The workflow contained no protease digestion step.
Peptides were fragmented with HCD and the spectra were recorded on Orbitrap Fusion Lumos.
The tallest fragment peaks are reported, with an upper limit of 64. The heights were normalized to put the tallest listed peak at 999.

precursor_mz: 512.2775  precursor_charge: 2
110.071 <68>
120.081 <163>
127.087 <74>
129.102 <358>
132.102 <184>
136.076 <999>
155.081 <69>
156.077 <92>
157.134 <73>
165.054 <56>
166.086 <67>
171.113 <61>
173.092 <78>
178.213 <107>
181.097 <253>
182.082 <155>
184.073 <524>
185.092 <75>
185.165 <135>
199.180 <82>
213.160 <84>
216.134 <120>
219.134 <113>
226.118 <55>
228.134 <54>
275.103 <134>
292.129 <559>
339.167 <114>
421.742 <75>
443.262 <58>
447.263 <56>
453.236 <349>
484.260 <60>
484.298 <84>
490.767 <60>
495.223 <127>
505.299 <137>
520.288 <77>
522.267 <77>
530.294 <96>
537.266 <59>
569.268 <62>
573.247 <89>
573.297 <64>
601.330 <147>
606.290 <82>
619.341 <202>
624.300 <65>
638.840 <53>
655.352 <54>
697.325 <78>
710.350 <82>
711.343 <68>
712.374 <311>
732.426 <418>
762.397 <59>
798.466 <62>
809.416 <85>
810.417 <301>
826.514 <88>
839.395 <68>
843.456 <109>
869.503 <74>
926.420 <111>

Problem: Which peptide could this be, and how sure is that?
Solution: YQINSKSAL
ID confidence: firm, 99%
Other contenders: n/a

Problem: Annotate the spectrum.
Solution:
  132.102 y1
  136.076 Imm-Y
  275.103 b2-17
  292.129 b2
  421.742 y8-18^2
  443.262 int INSK
  505.299 y5
  601.330 y6-18
  606.290 b5
  619.341 y6
  732.426 y7
  843.456 y8-17

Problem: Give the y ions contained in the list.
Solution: y1, y5, y6 and y7.